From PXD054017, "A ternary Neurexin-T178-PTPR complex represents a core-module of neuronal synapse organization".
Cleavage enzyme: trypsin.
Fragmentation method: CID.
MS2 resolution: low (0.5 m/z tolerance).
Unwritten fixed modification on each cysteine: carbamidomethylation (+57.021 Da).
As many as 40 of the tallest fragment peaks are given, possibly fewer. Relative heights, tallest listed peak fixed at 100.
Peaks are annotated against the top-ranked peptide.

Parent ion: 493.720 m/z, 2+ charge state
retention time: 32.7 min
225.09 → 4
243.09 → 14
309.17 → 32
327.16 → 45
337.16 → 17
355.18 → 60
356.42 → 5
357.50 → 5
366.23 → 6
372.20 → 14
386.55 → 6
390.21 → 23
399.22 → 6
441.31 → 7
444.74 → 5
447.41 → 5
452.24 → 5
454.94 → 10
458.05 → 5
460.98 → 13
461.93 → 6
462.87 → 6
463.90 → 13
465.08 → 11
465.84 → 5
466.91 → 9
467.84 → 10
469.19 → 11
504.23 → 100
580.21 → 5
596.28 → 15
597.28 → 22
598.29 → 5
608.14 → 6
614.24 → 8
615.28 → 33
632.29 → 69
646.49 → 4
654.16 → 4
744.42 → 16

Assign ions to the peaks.
243.09 (y2+ +HS) | 390.21 (y3+ +F) | 504.23 (y4+ +N) | 632.29 (y5+ +Q) | 366.23 (y6++ +V) | 355.18 (b4+) | 597.28 (b6+ +QN) | 744.42 (b7+ +F) | 225.09 (y2-H2O+) | 372.20 (y3-H2O+) | 614.24 (y5-H2O+) | 615.28 (y5-NH3+) | 337.16 (b4-H2O+) | 580.21 (b6-NH3+) | 598.29 (b6+ iso1)

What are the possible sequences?
[-17.0265]-QGSVQNFHS
Posterior probability: 99%

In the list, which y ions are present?
y2, y3, y4, y5 and y6.

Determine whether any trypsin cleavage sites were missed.
Zero missed sites.